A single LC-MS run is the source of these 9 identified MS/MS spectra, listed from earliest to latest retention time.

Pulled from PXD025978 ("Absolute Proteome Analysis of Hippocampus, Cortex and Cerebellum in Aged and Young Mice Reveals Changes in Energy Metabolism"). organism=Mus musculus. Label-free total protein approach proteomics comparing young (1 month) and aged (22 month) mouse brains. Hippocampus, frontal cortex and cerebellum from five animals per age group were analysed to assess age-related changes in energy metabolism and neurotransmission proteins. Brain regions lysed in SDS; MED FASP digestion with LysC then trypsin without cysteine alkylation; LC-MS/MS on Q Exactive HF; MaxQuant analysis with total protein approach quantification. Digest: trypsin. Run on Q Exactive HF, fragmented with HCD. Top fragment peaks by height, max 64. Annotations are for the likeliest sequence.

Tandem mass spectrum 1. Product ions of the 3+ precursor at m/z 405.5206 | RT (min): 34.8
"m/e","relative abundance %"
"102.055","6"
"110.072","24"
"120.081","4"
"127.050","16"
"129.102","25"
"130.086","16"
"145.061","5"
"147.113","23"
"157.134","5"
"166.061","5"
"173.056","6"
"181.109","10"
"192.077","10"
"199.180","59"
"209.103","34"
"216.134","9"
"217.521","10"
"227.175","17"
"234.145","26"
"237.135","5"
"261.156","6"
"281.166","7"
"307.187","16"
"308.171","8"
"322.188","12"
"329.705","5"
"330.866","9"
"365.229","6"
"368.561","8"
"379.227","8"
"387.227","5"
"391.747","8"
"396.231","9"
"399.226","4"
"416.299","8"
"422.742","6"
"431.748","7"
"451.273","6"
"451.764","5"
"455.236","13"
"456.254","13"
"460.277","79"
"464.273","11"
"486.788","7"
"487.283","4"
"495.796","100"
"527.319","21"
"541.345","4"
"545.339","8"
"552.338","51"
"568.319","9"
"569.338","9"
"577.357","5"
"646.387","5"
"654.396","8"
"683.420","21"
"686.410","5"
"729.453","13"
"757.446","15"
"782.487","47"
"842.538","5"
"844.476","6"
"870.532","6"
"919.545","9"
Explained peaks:
147.113  y1
261.156  y2
455.236  y4
568.319  y5
173.056  b2
129.102  y1-H2O
130.086  y1-NH3
145.061  a2
102.055  imm E
110.072  imm H
Hits:
1. GDECELLGHNK (good)
Monoisotopic mass: 1213.5397 Da
Intensity explained: 14%
Likely interfering peptide: LLAHVRPPVSK, 3+, precursor 406.26. Ions: b2 227.175, y2 234.145, y5 527.319, y6 683.420, y7 782.487, y8 919.545

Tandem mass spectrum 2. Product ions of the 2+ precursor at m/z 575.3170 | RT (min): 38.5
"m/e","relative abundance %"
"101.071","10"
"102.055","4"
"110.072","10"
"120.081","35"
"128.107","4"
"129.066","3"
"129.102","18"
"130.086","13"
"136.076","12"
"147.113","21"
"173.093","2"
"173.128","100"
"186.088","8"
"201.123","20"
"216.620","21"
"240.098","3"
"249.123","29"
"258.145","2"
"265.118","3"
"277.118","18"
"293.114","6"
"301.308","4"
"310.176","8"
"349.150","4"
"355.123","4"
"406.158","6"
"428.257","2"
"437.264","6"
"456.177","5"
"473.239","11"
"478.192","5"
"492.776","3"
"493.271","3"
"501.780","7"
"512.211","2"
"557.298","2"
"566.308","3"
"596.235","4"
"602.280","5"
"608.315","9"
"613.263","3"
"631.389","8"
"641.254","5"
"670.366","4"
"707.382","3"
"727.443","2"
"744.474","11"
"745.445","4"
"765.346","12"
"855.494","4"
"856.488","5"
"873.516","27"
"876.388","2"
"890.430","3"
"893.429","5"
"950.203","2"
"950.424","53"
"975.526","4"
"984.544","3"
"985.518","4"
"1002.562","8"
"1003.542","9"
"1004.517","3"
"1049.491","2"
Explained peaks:
147.113  y1
631.389  y5
744.474  y6
873.516  y7
437.264  y7²⁺
1002.562  y8
501.780  y8²⁺
277.118  b2
406.158  b3
890.430  b7
129.102  y1-H2O
130.086  y1-NH3
727.443  y6-NH3
855.494  y7-H2O
856.488  y7-NH3
428.257  y7-H2O²⁺
984.544  y8-H2O
492.776  y8-H2O²⁺
493.271  y8-NH3²⁺
985.518  b8-H2O
249.123  a2
566.308  parent-H2O²⁺
102.055  imm E
120.081  imm F
Hits:
1. FEELNRTLK (firm)
Monoisotopic mass: 1148.6190 Da
Intensity explained: 39%

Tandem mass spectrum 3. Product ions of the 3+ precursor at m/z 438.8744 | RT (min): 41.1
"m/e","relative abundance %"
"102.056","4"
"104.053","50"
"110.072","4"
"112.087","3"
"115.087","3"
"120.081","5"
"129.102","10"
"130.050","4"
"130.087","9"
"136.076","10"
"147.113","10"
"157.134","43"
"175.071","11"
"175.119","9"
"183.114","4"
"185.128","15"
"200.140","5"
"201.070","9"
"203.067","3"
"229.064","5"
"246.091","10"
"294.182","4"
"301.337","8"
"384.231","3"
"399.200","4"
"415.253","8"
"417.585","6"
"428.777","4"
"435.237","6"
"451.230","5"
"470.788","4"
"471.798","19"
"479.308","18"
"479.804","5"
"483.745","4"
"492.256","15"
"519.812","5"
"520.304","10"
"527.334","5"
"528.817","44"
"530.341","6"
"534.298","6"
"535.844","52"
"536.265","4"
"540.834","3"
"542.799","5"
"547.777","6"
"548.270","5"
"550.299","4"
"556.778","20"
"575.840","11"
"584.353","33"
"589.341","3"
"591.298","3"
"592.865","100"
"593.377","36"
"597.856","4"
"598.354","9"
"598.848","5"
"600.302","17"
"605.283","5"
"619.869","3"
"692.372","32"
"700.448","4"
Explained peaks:
175.119  y1
451.230  y3
550.299  y4
435.237  y6²⁺
492.256  y7²⁺
556.778  y8²⁺
203.067  b2
483.745  y7-NH3²⁺
547.777  y8-H2O²⁺
548.270  y8-NH3²⁺
175.071  a2
102.056  imm E
112.087  imm R-NH3
120.081  imm F
136.076  imm Y
Hits:
1. DSENYRVFER (firm)
Monoisotopic mass: 1313.6000 Da
Intensity explained: 14%

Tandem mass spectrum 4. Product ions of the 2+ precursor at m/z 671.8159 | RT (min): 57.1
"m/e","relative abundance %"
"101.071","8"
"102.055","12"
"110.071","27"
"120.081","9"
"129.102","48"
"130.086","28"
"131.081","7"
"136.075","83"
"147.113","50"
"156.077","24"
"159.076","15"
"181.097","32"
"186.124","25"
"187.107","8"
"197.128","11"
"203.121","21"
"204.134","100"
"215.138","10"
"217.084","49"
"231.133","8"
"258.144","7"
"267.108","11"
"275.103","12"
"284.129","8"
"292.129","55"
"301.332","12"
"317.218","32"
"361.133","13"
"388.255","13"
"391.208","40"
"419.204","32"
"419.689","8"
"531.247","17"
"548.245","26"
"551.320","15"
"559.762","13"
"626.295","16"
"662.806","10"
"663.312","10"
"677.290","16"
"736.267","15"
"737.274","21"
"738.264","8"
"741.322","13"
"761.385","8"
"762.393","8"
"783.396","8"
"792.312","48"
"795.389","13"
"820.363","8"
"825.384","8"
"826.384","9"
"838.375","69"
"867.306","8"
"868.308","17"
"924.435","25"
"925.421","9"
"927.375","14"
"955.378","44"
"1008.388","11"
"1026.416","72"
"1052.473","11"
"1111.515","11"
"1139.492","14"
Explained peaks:
147.113  y1
204.134  y2
317.218  y3
388.255  y4
551.320  y5
795.389  y7
924.435  y8
531.247  y9²⁺
559.762  y10²⁺
419.204  b4
548.245  b5
677.290  b6
792.312  b7
955.378  b8
1026.416  b9
1139.492  b10
129.102  y1-H2O
130.086  y1-NH3
186.124  y2-H2O
187.107  y2-NH3
197.128  a2
391.208  a4
662.806  parent-H2O²⁺
267.108  internal HE
101.071  imm Q
102.055  imm E
110.071  imm H
136.075  imm Y
663.312  parent-H2O²⁺+i
Hits:
1. [Gln->pyro-Glu]-QLGHEEDYALGK (firm)
Monoisotopic mass: 1341.6201 Da
Intensity explained: 60%
Likely interfering peptide: YQVDPDACFSAK, 2+, precursor 672.30. Ions: b2 292.129, y6 626.295, y7 741.322, y8 838.375, y10 1052.473

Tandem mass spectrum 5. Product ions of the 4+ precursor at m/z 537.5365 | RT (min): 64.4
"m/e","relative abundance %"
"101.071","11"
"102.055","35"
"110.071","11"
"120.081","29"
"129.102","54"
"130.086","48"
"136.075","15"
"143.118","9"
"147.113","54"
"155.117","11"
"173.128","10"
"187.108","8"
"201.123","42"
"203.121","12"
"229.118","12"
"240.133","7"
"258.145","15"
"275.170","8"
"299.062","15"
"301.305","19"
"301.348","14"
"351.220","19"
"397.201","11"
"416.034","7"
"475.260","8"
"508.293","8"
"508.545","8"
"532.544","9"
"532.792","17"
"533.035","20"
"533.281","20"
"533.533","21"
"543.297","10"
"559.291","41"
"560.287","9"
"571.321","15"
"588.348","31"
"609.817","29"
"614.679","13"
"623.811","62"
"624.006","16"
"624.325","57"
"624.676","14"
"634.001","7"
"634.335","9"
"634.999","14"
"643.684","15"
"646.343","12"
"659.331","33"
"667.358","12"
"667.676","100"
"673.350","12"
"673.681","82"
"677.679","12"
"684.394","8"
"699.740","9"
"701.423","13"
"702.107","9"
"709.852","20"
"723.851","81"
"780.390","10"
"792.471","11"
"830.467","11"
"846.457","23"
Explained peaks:
147.113  y1
475.260  y4
588.348  y5
701.423  y6
351.220  y6²⁺
830.467  y7
397.201  b6²⁺
559.291  b9²⁺
623.811  b10²⁺
659.331  b11²⁺
723.851  b12²⁺
780.390  b13²⁺
667.676  b17³⁺
129.102  y1-H2O
130.086  y1-NH3
571.321  y5-NH3
203.121  a2
533.035  parent-H2O⁴⁺
533.281  parent-NH3⁴⁺
102.055  imm E
120.081  imm F
533.533  parent-NH3⁴⁺+i
Hits:
1. VMCRFRPLNEAEILRGDK (good)
Monoisotopic mass: 2146.1139 Da
Intensity explained: 53%

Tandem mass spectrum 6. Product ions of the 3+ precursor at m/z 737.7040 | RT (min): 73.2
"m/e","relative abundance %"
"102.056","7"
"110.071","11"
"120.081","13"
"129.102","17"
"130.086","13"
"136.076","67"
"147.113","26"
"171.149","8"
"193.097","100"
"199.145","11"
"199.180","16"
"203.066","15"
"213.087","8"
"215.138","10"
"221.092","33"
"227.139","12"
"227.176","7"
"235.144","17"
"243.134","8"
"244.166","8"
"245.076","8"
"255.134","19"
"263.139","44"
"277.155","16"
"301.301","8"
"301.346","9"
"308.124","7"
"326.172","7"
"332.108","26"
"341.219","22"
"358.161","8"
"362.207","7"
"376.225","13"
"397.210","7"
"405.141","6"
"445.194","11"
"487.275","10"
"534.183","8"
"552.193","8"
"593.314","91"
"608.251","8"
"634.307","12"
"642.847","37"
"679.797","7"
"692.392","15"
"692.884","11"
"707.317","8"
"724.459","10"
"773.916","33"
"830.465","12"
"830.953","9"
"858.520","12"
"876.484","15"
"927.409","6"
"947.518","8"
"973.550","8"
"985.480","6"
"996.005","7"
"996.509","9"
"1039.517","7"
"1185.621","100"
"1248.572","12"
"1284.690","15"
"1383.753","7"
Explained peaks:
147.113  y1
858.520  y7
973.550  y8
487.275  y8²⁺
1185.621  y10
593.314  y10²⁺
1284.690  y11
642.847  y11²⁺
1383.753  y12
773.916  y13²⁺
996.005  y17²⁺
221.092  b2
308.124  b3
552.193  b5
927.409  b8
129.102  y1-H2O
130.086  y1-NH3
405.141  b4-H2O
534.183  b5-H2O
193.097  a2
171.149  internal VV-CO
199.145  internal VV
199.180  internal II-CO
203.066  internal SD
213.087  internal PD
215.138  internal EI-CO
227.176  internal II
235.144  internal YV-CO
243.134  internal EI
245.076  internal DE
263.139  internal YV
277.155  internal IY
332.108  internal SDE
358.161  internal DEI
362.207  internal YVV
376.225  internal IYV
445.194  internal SDEI
102.056  imm E
136.076  imm Y
996.509  y17²⁺+i
Hits:
1. GYSDEIYVVPDDSQNRIIK (firm)
Monoisotopic mass: 2210.0855 Da
Intensity explained: 77%

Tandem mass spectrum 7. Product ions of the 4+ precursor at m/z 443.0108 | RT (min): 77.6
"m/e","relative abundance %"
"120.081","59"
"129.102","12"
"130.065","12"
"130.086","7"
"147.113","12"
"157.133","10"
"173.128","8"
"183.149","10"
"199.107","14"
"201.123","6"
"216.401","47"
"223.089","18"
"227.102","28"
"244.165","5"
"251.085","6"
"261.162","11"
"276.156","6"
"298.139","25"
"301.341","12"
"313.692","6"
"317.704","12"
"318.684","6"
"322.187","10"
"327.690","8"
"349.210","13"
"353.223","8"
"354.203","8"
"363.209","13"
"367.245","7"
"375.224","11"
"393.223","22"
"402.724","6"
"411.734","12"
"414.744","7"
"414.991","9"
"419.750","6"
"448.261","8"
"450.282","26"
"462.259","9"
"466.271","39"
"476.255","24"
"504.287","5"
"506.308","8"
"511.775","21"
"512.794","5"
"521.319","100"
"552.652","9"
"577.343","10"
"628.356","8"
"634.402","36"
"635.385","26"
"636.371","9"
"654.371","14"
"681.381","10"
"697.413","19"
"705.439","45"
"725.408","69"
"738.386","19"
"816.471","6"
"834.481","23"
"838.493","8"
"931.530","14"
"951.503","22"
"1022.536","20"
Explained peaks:
147.113  y1
450.282  y3
521.319  y4
261.162  y4²⁺
634.402  y5
317.704  y5²⁺
705.439  y6
353.223  y6²⁺
834.481  y7
931.530  y8
466.271  y8²⁺
552.652  y14³⁺
838.493  b7
419.750  b7²⁺
129.102  y1-H2O
130.086  y1-NH3
504.287  y4-NH3
816.471  y7-H2O
375.224  b6-H2O²⁺
183.149  a2
199.107  internal PE-CO
227.102  internal PE
298.139  internal APE
367.245  internal PIR
654.371  internal PIRWT
725.408  internal PIRWTA
120.081  imm F
Hits:
1. IPIRWTAPEAIAFRK (firm)
Monoisotopic mass: 1768.0148 Da
Intensity explained: 57%

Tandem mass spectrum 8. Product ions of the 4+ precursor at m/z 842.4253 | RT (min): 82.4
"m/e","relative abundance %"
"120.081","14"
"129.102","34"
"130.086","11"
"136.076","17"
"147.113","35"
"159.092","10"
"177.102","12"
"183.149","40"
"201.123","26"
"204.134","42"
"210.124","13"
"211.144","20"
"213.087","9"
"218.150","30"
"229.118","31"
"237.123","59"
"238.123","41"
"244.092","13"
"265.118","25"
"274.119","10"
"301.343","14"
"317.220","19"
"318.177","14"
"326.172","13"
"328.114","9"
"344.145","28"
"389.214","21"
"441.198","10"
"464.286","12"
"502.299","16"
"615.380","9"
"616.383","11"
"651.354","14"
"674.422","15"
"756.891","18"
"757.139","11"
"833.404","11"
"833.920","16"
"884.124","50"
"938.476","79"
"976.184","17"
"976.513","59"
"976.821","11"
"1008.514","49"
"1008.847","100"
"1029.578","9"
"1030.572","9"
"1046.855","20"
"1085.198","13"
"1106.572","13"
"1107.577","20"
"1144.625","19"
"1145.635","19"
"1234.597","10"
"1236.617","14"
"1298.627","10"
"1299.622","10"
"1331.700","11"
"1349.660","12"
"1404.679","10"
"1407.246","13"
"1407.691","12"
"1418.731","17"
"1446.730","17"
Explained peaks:
147.113  y1
218.150  y2
976.513  y16²⁺
651.354  y16³⁺
884.124  y22³⁺
938.476  y23³⁺
976.184  y24³⁺
1008.514  y25³⁺
1046.855  y26³⁺
1085.198  y27³⁺
229.118  b2
344.145  b3
441.198  b4
833.404  b14²⁺
1234.597  b20²⁺
1404.679  b23²⁺
129.102  y1-H2O
130.086  y1-NH3
201.123  a2
326.172  internal DPI
328.114  internal DDP
120.081  imm F
136.076  imm Y
1008.847  y25³⁺+i
Hits:
1. IDDPIYGTYYVDHINRRTQFENPVLEAK (good)
Monoisotopic mass: 3365.6681 Da
Intensity explained: 50%

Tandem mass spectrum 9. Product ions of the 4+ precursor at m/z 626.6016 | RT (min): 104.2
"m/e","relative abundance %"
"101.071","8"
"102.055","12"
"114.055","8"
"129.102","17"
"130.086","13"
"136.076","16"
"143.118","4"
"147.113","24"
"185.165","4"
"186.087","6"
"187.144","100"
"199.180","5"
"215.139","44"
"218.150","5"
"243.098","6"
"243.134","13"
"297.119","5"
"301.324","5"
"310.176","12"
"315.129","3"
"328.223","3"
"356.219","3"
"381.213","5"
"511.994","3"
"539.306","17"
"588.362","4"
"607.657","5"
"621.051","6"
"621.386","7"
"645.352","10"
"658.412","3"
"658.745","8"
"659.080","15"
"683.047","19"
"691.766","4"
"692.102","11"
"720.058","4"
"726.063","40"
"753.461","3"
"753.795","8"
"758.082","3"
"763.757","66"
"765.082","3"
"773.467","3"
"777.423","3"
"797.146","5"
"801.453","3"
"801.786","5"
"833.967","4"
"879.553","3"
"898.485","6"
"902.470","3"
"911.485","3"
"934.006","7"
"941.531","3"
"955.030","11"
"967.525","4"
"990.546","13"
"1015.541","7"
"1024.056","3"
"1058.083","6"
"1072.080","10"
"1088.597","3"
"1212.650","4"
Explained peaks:
147.113  y1
310.176  y2
381.213  y3
539.306  y9²⁺
607.657  y16³⁺
967.525  y17²⁺
645.352  y17³⁺
683.047  y18³⁺
1088.597  y19²⁺
726.063  y19³⁺
763.757  y20³⁺
801.453  y21³⁺
215.139  b2
328.223  b3
129.102  y1-H2O
130.086  y1-NH3
902.470  y16-NH3²⁺
187.144  a2
186.087  internal NA
243.134  internal IE
297.119  internal NAE-H2O
315.129  internal NAE
356.219  internal LIE
102.055  imm E
136.076  imm Y
801.786  y21³⁺+i
Hits:
1. TLIEILATRTNAEIRAINEAYK (good)
Monoisotopic mass: 2502.3806 Da
Intensity explained: 68%